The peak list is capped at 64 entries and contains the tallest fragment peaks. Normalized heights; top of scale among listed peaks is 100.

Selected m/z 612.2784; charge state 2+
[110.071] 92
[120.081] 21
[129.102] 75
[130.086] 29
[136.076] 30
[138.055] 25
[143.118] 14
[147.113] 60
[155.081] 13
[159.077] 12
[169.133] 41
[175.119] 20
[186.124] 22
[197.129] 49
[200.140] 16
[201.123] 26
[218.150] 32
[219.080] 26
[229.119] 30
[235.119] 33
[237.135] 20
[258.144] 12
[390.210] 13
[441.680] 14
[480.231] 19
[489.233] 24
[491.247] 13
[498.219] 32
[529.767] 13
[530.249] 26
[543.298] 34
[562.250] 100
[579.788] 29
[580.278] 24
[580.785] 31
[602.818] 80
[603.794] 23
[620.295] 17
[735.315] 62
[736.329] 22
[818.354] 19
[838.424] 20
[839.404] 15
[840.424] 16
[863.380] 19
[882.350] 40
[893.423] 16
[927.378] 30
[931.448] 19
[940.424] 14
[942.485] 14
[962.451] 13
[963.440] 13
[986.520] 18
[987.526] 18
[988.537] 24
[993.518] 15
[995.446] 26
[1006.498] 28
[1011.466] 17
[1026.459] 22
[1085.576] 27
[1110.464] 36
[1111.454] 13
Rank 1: LDLM(+15.99)DEGTDAK (almost certain, 99%)
PTMs: oxidation on M4
Molecular formula: C49H82N12O22S
Matched intensity: 34%
Bonds covered: 8 of 10
Peak assignments: 129.102 = y1-H2O+ | 130.086 = y1-NH3+ | 147.113 = y1+ | 200.140 = y2-H2O+ | 201.123 = a2+ | 218.150 = y2+ | 229.119 = b2+ | 441.680 = y8++ | 489.233 = b4+ | 491.247 = y5+ | 498.219 = y9++ | 580.278 = prec-CH4SO++ | 580.785 = prec-CH4SO++ M+1 | 620.295 = y6+ | 735.315 = y7+ | 818.354 = y8-CH4SO+ | 882.350 = y8+ | 995.446 = y9+ | 1110.464 = y10+

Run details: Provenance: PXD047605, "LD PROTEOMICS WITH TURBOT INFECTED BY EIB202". Source organism: Scophthalmus maximus. The sample: material: liver lipid droplets; time: 48 hours post-injection; treatment: PBS injection (control). The digesting enzyme was trypsin. Data were collected with HCD fragmentation on Q Exactive HF.